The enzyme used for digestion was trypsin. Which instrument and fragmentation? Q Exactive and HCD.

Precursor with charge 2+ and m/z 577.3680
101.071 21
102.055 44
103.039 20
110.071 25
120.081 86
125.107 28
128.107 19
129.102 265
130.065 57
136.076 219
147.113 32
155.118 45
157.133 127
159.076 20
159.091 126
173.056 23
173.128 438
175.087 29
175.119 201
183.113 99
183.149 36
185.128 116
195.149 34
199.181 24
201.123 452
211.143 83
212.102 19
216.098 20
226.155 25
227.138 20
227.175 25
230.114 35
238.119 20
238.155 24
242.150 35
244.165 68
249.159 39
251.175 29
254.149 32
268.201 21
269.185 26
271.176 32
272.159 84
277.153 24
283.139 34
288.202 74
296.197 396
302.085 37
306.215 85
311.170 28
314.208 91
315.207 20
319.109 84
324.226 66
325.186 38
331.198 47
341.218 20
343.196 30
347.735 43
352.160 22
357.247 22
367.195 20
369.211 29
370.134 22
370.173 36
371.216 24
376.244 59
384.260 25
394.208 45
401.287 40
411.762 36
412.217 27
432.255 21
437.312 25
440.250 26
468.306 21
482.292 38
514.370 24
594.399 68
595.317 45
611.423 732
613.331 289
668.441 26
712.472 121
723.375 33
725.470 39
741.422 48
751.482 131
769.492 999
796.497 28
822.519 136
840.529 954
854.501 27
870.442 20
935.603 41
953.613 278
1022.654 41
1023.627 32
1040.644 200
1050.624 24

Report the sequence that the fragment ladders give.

The precursor, m/z 577.3680 with charge state 2+, has neutral mass 1152.721 Da.

Here is the y series, read from the C-terminus and starting from water plus a proton (19.018):
y1 175.119: +156.101 = R
y2 288.202: +113.083 = L/I
y3 401.287: +113.085 = L/I
y4 514.370: +113.083 = L/I
y5 611.423: +97.053 = P
y6 712.472: +101.049 = T
y7 769.492: +57.020 = G
y8 840.529: +71.037 = A
y9 953.613: +113.084 = L/I
y10 1040.644: +87.031 = S
Final y -> MH+: 113.08 = L/I

Here is the b series, read from the N-terminus and starting from a proton (1.007):
b2 201.123: +200.116 = a gap (could be L/I + S, or T + V, in either order)
b3 314.208: +113.085 = L/I

The peptide assignment is LSLAGTPLILR, for which the calculated mass is 1152.723 Da. The steps do not tell L from I, so the letters chosen there are not shown by the ladders.

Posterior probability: 0.99
Peak labels: 769.49 y7 | 840.53 y8 | 611.42 y5 | 201.12 b2 | 173.13 a2 | 296.20 b3-18 | 953.61 y9 | 175.12 y1 | 1040.64 y10 | 822.52 y8-18 | 751.48 y7-18 | 157.13 int. LA-28 | 712.47 y6 | 185.13 int. LA | 183.11 b2-18 | 314.21 b3 | 306.22 y5(2+) | 272.16 int. SLA | 211.14 int. PL | 288.20 y2 | 594.40 y5-17 | 324.23 int. PLI | 376.24 y7-18(2+) | 347.74 y6-18(2+) | 935.60 y9-18 | 401.29 y3 | 411.76 y8-18(2+) | 183.15 int. PL-28 | 242.15 int. LAG | 230.11 int. AGT | 254.15 int. SLA-18 | 271.18 y2-17 | 1023.63 y10-17 | 343.20 int. LAGT | 369.21 int. GTPL | 384.26 y3-17 | 227.18 int. LI | 437.31 int. PLIL | 514.37 y4 | 199.18 int. LI-28 | 468.31 y9-18(2+) | 159.08 int. GT | 212.10 int. AGT-18